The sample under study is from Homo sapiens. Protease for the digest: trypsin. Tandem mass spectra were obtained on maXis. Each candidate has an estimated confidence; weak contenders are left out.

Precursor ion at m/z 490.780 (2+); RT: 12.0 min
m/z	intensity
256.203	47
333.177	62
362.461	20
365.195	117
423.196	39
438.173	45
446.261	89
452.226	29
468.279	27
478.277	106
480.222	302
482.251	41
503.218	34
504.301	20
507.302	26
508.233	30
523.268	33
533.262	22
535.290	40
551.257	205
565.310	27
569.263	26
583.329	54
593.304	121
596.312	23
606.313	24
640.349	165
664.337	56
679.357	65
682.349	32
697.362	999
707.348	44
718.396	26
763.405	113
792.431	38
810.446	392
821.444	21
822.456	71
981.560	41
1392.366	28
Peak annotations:
m/z 333.18: y3 +DAK
m/z 446.26: y4 +L
m/z 583.33: y5 +H
m/z 640.35: y6 +G
m/z 697.36: y7 +G
m/z 810.45: y8 +L
m/z 535.29: b5
m/z 763.41: b7 +LD
m/z 565.31: y5-H2O
m/z 679.36: y7-H2O
m/z 792.43: y8-H2O
m/z 256.20: a2
m/z 507.30: a5
m/z 365.20: LGGH internal
m/z 423.20: GHLD internal
Potential peptides:
- [Carbamidomethyl]-ILGGHLDAK 85%
- another sequence or form 15%
Chemical formula: C43H73N13O13 | Calculated mass: 979.5451 Da | Share of listed intensity explained: 61% | Bonds covered: 7 of 8 | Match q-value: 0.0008 | Stretches of unproven order: A8-K9